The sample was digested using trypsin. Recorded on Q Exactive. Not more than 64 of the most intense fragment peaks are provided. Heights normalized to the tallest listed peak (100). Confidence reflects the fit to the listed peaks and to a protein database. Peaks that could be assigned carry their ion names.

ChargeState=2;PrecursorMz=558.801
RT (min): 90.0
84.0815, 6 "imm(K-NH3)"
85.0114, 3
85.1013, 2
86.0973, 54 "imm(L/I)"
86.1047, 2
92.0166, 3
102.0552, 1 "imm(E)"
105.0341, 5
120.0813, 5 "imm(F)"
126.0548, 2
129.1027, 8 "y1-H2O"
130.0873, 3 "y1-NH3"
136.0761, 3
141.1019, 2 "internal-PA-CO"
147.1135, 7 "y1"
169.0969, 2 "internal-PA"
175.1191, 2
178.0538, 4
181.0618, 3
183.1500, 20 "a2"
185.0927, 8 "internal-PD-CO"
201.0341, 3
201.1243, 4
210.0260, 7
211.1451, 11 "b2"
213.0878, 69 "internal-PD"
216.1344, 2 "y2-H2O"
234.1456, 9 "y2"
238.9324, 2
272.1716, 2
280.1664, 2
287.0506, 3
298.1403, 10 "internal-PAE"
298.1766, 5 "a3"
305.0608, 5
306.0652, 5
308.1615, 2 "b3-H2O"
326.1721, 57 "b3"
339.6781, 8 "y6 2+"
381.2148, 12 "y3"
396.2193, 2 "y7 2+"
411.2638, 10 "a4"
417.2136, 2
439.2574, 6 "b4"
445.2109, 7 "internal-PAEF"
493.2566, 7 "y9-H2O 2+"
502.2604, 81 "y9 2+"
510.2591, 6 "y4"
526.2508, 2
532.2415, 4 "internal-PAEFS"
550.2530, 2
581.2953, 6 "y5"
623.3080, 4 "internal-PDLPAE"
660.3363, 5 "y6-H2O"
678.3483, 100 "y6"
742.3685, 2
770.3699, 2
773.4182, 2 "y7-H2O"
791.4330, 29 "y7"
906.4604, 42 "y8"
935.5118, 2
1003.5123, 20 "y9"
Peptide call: LPDLPAEFSK (confident, 99%)
Mods: none
Formula: C52H81N11O16
Monoisotopic mass: 1115.5863 Da
Explained intensity: 90%
Precursor neutral mass: 1115.587 Da